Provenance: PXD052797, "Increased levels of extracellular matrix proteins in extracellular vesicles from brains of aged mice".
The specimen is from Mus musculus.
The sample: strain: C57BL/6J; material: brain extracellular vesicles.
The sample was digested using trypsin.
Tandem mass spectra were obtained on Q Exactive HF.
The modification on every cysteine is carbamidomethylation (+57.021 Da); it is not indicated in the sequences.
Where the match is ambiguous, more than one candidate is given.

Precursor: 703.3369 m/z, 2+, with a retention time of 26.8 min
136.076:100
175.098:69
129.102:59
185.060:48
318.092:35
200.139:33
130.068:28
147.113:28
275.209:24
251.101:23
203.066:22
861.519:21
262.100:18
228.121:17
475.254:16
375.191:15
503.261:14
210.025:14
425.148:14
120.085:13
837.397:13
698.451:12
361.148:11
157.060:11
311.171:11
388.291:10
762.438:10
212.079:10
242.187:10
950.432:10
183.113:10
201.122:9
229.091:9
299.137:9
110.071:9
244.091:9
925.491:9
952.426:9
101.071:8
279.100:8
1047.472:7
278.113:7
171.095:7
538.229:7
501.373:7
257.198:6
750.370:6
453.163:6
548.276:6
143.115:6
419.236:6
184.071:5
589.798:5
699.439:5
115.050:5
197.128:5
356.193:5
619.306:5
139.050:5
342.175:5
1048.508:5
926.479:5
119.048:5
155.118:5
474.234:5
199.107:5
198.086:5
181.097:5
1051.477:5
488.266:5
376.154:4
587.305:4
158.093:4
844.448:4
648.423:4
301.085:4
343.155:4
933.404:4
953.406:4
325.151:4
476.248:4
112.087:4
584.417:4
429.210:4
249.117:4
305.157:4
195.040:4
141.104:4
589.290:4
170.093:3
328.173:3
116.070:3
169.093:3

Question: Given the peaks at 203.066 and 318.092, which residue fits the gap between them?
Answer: Subtraction gives 115.026, which matches the residue mass of aspartate (D) (115.027).

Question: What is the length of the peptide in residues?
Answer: The peptide is 11 residues long.

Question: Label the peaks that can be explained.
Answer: y_1 = 147.113; y_2 = 275.209; y_3 = 388.291; y_4 = 501.373; b_2 = 203.066; b_3 = 318.092; y_1-H2O = 129.102; y_2-H2O = 257.198; y_6-CH4SO = 698.451; y_7-CH4SO = 861.519; int YNM(+15.99) = 425.148; int YNM(+15.99)L = 538.229; imm(Y) = 136.076

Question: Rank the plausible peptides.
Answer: DSDYYNM(+15.99)LLKK
Conf.: almost certain, 99%

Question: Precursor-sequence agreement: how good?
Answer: The error is -0.2 ppm relative to the theoretical m/z of 703.3370.

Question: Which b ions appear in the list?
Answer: b2 and b3.

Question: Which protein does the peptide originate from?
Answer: AP-2 complex subunit beta (Ap2b1, Q9DBG3), residues 273 to 283.

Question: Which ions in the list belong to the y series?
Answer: y1, y2, y3 and y4.